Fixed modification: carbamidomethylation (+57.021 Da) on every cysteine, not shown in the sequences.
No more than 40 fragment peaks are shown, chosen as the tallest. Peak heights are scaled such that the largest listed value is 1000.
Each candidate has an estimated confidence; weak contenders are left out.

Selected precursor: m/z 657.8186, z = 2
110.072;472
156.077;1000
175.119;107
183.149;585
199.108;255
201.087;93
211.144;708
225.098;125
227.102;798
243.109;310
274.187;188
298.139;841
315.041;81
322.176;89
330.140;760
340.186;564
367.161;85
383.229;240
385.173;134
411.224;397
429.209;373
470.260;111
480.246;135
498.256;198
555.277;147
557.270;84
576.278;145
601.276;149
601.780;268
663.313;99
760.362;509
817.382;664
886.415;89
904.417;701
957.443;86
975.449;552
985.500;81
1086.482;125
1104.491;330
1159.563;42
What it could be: {"LPEASGPSFVSSH": 0.99}
PTMs: none
Backbone bonds with an ion: 12 of 12
Protein match: Ras and Rab interactor 1 (RIN1, Q13671)
Organism: Homo sapiens
Neutral mass: 1313.623 Da
Order taken from the database: none
Interpreted peaks: [(110.072, "H immonium"), (156.077, "y1"), (183.149, "a2"), (199.108, "internal PE-CO"), (201.087, "internal EA"), (211.144, "b2"), (225.098, "y2-H2O"), (227.102, "internal PE"), (243.109, "y2"), (298.139, "internal PEA"), (322.176, "b3-H2O"), (330.140, "y3"), (340.186, "b3"), (383.229, "a4"), (385.173, "internal PEAS"), (411.224, "b4"), (429.209, "y4"), (470.260, "a5"), (480.246, "b5-H2O"), (498.256, "b5"), (555.277, "b6"), (576.278, "y5"), (601.276, "y12++"), (663.313, "y6"), (760.362, "y7"), (817.382, "y8"), (904.417, "y9"), (957.443, "y10-H2O"), (975.449, "y10"), (985.500, "b10"), (1086.482, "y11-H2O"), (1104.491, "y11"), (1159.563, "b12")]

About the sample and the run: The sample was sourced from Homo sapiens. Ions fragmented via HCD.